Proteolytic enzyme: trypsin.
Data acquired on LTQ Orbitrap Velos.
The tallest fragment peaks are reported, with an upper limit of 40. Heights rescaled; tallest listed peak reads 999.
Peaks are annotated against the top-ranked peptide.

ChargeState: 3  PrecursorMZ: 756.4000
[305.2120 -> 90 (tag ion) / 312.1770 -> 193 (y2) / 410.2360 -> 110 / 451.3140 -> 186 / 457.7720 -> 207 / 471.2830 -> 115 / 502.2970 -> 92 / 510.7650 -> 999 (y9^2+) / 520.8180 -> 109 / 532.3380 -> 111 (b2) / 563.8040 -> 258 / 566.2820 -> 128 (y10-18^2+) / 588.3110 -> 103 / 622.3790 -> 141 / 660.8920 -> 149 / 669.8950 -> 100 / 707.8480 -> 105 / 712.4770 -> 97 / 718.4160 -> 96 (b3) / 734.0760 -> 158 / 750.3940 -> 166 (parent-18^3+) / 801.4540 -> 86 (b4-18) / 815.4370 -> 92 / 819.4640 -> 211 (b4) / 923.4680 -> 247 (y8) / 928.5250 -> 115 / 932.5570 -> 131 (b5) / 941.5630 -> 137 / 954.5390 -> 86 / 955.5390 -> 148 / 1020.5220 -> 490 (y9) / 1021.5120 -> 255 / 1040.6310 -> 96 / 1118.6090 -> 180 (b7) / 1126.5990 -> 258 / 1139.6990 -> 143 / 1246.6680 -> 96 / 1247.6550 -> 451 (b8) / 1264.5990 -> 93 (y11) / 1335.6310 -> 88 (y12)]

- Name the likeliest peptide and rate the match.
  * [iTRAQ8plex]-NIWTIADQ[Deamidated]PPTNALDHR | 0.85
* [iTRAQ8plex]-NIWTIADQPPTNALDHR with an M+1 precursor | 0.15
The 1 Da shift has two readings: isotope or deamidation.

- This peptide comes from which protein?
  EH domain-containing protein (PTTT1_LOCUS121, A0A8J9RY42), residues 39 to 55.

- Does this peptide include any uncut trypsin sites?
  It has none.